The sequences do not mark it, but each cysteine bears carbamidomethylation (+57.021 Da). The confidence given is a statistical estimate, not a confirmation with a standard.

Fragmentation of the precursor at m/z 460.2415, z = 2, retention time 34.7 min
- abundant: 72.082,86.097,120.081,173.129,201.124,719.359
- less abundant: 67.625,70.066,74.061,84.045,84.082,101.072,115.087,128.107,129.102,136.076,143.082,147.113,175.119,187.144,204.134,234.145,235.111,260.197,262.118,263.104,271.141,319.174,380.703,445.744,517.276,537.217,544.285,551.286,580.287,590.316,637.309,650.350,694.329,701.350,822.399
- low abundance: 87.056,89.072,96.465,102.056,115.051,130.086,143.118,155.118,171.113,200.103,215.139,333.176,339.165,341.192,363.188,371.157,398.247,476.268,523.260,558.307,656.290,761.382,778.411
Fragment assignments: {"y_1": 147.113, "y_2": 234.145, "y_3": 363.188, "y_4": 476.268, "y_5": 590.316, "y_6": 719.359, "b_2": 201.124, "y_1-H2O": 129.102, "y_1-NH3": 130.086, "y_6-H2O": 701.350, "a_2": 173.129, "imm E-H2O": 84.045, "imm K-NH3": 84.082, "imm L/I": 86.097, "imm N": 87.056, "imm E": 102.056}
Candidate: SIENLESK
Confidence in the match: 99%
Monoisotopic mass: 918.4658 Da; Precursor mass error: +2.8 ppm; Cleavages seen: 6 of 7; Protein match: DUF7064 domain-containing protein (WBGene00280939, A0A2A6BWZ7); Position in protein: 77-84; Taxon: Pristionchus pacificus; Order not shown by the fragments: S1-I2

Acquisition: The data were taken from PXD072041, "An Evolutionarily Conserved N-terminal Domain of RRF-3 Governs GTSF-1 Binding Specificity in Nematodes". Species listed for the study: Caenorhabditis briggsae and Pristionchus pacificus. Experimental condition: material: whole animals (gravid adults); genotype: wild type; treatment: IgG control (rabbit IgG); time: adult; extract: immunoprecipitation. The digest was prepared with trypsin. Spectra were recorded on Q Exactive Plus using HCD fragmentation.